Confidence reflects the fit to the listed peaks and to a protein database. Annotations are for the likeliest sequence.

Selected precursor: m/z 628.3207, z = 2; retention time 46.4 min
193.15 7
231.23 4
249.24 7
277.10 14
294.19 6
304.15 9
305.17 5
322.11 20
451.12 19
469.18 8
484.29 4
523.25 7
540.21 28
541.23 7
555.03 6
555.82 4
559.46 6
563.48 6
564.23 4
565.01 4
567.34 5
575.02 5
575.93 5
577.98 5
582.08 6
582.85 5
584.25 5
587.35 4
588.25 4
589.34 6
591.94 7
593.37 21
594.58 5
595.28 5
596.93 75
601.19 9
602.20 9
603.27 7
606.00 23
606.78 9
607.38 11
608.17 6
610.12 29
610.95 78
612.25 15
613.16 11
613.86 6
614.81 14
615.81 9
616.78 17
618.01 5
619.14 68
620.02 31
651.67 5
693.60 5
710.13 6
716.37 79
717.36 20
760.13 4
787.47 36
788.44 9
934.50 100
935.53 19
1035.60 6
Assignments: y7 at 716.37, y8 at 787.47, y9 at 934.50, y10 at 1035.60, b2 at 322.11, b3 at 469.18, b4 at 540.21, y6-NH3 at 602.20, b2-H2O at 304.15, b3-H2O at 451.12, a1 at 193.15, a2 at 294.19, prec-H2O++ at 619.14, b4 13C at 541.23, y7 13C at 717.36, y8 13C at 788.44, y9 13C at 935.53
Likeliest peptide: [Carbamidomethyl]-YTFAPSASLNK
Confidence: 0.80
Neutral mass: 1254.627 Da

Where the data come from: The biological material was derived from Rattus norvegicus. Sample details: strain: A10 (ATCC CRL-1476); material: aortic vascular smooth muscle cells; medium: high glucose DMEM with 10% fetal bovine serum; treatment: rabbit serum control pull-down; extract: immunoprecipitate eluate. Digestion enzyme: trypsin. Instrument and fragmentation method: LTQ Orbitrap Elite, CID. MS2 resolution: low (0.5 m/z tolerance).